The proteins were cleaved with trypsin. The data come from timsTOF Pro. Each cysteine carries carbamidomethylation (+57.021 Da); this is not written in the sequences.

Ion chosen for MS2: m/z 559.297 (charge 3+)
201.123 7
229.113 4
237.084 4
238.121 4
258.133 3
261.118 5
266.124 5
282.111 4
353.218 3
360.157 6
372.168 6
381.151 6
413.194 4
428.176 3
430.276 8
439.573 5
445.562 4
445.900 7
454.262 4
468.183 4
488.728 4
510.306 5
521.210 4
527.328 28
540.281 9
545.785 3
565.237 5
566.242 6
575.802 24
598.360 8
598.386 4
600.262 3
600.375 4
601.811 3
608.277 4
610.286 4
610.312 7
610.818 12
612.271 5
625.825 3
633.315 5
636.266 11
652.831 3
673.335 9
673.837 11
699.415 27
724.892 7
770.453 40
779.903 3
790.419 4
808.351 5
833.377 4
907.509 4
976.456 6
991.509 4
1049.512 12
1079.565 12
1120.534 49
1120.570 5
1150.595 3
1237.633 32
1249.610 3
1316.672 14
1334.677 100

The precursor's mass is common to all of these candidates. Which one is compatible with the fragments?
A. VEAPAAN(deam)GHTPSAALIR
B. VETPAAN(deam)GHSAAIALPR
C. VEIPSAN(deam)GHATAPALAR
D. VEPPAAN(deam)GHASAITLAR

C - VEIPSAN(deam)GHATAPALAR.

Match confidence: high
Peaks accounted for: 201.12 -> a_2, 266.12 -> int GHA, 353.22 -> int APAL, 381.15 -> int AN(deam)GH, 428.18 -> int PSAN(deam)G, 430.28 -> y_4, 445.56 -> y_14+++, 445.90 -> y_14+++ M+1, 454.26 -> y_9++, 510.31 -> y_5-NH3, 527.33 -> y_5, 540.28 -> y_11++, 565.24 -> int PSAN(deam)GH, 575.80 -> y_12++, 598.36 -> y_6, 610.31 -> y_13-H2O++, 699.42 -> y_7, 770.45 -> y_8, 779.90 -> y_16-H2O++, 907.51 -> y_9, 1079.57 -> y_11, 1150.60 -> y_12, 1237.63 -> y_13, 1316.67 -> y_14-H2O, 1334.68 -> y_14